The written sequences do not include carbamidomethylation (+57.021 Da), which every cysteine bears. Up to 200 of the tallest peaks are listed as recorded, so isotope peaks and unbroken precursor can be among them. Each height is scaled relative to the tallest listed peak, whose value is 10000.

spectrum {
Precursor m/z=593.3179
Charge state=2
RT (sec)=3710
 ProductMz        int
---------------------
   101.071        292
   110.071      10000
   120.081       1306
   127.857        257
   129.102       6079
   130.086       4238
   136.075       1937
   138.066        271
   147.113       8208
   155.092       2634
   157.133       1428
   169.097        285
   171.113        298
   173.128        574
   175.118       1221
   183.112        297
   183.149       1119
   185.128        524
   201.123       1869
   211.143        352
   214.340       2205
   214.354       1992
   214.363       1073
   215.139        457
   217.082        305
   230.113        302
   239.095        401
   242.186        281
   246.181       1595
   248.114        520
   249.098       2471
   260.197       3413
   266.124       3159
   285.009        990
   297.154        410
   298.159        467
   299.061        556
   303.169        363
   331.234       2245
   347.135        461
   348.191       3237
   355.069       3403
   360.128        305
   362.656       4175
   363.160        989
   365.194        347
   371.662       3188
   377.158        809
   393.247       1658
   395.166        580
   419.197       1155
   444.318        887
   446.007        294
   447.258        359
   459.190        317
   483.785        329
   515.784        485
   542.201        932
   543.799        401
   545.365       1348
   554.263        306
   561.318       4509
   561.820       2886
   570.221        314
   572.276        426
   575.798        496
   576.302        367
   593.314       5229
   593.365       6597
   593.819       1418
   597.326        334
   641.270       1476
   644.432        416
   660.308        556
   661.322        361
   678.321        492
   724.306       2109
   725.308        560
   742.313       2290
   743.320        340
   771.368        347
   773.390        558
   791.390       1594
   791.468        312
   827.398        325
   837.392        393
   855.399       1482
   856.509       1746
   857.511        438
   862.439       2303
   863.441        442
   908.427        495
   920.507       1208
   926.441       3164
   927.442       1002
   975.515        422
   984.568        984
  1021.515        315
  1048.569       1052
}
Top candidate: HQEM(ox)VTIAIK
Confidence: 99%
Mods: oxidation on M4; Formula: C51H88N14O16S; Monoisotopic mass: 1184.6223 Da; Precursor mass error: -0.9 ppm; Share of listed intensity explained: 69%
Fragment assignments: 101.071 -> imm(Q), 110.071 -> imm(H), 129.102 -> y1-H2O, 130.086 -> y1-NH3, 147.113 -> y1, 157.133 -> internal IA-CO, 173.128 -> internal VT-CO, 183.112 -> internal VT-H2O, 185.128 -> internal IA, 201.123 -> internal VT, 215.139 -> internal TI, 242.186 -> y2-H2O, 248.114 -> b2-H2O, 249.098 -> b2-NH3, 260.197 -> y2, 266.124 -> b2, 331.234 -> y3, 362.656 -> b6-H2O²⁺, 363.160 -> b6-H2O²⁺ iso1, 371.662 -> b6²⁺, 377.158 -> b3-H2O, 395.166 -> b3, 419.197 -> b7-H2O²⁺, 444.318 -> y4, 515.784 -> y9-H2O²⁺, 542.201 -> b4, 545.365 -> y5, 561.318 -> p-CH4SO²⁺, 561.820 -> p-CH4SO²⁺ iso1, 593.314 -> p²⁺, 593.819 -> p²⁺ iso1, 641.270 -> b5, 644.432 -> y6, 678.321 -> b6-CH4SO, 724.306 -> b6-H2O, 725.308 -> b6-H2O iso1, 742.313 -> b6, 743.320 -> b6 iso1, 791.468 -> y7, 837.392 -> b7-H2O, 855.399 -> b7, 856.509 -> y8-CH4SO, 857.511 -> y8-CH4SO iso1, 862.439 -> b8-CH4SO, 863.441 -> b8-CH4SO iso1, 908.427 -> b8-H2O, 920.507 -> y8, 926.441 -> b8, 927.442 -> b8 iso1, 984.568 -> y9-CH4SO, 1021.515 -> b9-H2O, 1048.569 -> y9

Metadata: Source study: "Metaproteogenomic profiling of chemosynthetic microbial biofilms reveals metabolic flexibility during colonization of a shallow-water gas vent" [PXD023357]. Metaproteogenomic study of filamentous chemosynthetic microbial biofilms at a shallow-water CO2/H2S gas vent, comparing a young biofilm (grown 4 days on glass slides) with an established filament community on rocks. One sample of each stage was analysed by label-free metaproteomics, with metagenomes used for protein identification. enzyme=trypsin.